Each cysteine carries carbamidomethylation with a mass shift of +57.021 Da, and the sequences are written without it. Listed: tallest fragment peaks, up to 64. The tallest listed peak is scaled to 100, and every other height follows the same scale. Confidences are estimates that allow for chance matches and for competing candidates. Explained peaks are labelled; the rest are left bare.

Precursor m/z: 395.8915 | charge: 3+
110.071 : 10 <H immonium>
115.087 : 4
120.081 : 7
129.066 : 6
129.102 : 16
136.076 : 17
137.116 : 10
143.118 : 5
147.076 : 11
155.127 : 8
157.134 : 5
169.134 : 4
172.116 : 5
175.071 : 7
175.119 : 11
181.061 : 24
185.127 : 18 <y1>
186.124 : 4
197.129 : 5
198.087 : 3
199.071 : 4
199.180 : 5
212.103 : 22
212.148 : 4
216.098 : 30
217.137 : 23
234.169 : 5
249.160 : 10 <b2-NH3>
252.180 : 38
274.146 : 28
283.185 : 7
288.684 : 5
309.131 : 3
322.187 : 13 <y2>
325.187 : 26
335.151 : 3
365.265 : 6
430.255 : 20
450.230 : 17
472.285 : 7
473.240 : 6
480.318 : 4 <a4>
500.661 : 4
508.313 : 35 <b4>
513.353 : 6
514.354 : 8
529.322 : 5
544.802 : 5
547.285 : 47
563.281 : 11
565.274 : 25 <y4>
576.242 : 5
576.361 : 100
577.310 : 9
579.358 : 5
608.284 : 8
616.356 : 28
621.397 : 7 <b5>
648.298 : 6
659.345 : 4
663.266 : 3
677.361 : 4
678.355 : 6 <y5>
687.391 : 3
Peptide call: R(+10.01)VEILNEHR(+10.01) - fairly high, 95%
Calculated mass: 1184.6529 Da | Share of listed intensity explained: 16% | Bonds covered: 4 of 8 | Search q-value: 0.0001 | Order not shown by the fragments: R1-I4, N6-E7

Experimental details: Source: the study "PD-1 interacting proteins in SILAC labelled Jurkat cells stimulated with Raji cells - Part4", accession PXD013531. The sample analysed here came from Homo sapiens. Recorded for this sample: strain: Jurkat T cells with heavy-labelled Raji B cells; material: PD-1-OST affinity-purified complexes from cell lysate; extract: Strep-Tactin affinity purification. Proteins were cut into peptides with trypsin. Run on Orbitrap Fusion Lumos. Peaks come from MaxQuant's processed lists, in which most multiply charged fragments are given as 1+.